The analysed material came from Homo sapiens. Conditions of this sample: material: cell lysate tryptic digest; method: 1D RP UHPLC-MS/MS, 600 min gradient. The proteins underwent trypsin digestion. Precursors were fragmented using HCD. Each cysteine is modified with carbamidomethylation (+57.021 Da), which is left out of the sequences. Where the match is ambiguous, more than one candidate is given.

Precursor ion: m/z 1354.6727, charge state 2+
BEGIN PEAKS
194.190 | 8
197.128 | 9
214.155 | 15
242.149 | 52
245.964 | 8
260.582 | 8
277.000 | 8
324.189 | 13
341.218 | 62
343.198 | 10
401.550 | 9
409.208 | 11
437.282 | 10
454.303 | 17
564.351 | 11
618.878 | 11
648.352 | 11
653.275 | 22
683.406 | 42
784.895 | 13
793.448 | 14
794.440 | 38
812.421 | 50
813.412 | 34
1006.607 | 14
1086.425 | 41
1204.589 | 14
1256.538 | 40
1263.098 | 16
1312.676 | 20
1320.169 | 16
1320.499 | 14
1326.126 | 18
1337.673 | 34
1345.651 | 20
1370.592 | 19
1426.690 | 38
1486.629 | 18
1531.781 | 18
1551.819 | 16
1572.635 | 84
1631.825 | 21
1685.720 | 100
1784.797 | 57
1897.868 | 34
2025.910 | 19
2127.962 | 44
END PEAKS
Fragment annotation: 409.208 y3, 653.275 y5, 1086.425 y8, 1256.538 y10, 1370.592 y11, 1572.635 y13, 1685.720 y14, 1784.797 y15, 1897.868 y16, 2025.910 y18, 242.149 b2, 341.218 b3, 454.303 b4, 683.406 b6, 324.189 b3-NH3, 437.282 b4-NH3, 564.351 b5-H2O, 793.448 b8-H2O, 794.440 b8-NH3, 1006.607 b10-NH3, 214.155 a2, 1345.651 p-H2O^2, 343.198 int LQT
Best match: QLVLQTGALVLSDNGICCIDEFDK (confidence 99%)
Mods: only the fixed ones
Molecular formula: C116H190N30O40S2
Precursor mass error: +4.1 ppm
Intensity explained: 62%
Cleavages seen: 13 of 23
Species: Homo sapiens
Neutral mass: 2707.331 Da